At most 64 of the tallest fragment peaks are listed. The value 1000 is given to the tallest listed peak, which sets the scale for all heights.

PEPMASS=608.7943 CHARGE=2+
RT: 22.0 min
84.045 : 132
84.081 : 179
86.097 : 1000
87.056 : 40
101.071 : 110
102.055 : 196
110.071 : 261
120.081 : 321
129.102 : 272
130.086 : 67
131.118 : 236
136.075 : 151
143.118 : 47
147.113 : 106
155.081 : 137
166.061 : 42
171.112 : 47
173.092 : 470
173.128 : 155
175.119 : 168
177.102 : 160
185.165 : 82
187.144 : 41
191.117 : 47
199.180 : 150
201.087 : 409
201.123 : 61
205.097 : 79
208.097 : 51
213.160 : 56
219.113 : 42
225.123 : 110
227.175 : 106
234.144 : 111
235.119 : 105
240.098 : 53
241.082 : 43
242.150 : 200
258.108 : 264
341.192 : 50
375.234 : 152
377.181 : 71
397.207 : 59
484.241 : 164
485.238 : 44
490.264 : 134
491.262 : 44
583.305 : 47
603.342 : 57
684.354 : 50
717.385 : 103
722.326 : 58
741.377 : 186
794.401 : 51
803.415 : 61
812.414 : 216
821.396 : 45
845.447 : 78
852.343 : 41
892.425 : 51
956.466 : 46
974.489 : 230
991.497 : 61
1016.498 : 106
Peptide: AEGFAGTVSYSK
Estimated confidence: very high, 99%
Chemical formula: C54H81N13O19 | Calculated mass: 1215.5772 Da | Share of listed intensity explained: 43% | Cleavages seen: 10 of 11 | Order not shown by the fragments: A1-E2
Identified fragments: y1 147.113; y2 234.144; y3 397.207; y4 484.241; y5 583.305; y6 684.354; y7 741.377; y8 812.414; y10 1016.498; b2 201.087; b3 258.108; y1-H2O 129.102; y1-NH3 130.086; y8-H2O 794.401; b3-H2O 240.098; a2 173.092; int(FAGT) 377.181; imm E-H2O 84.045; imm K-NH3 84.081; imm E 102.055; imm F 120.081; imm Y 136.075
Likely also present: LQEQNIDSLR/2 at m/z 608.32, with y1 175.119; b2 242.150; y3 375.234; y4 490.264; y5 603.342; y6 717.385; y7 845.447; y8 974.489

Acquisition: Digestion was done with trypsin. Acquired on Q Exactive.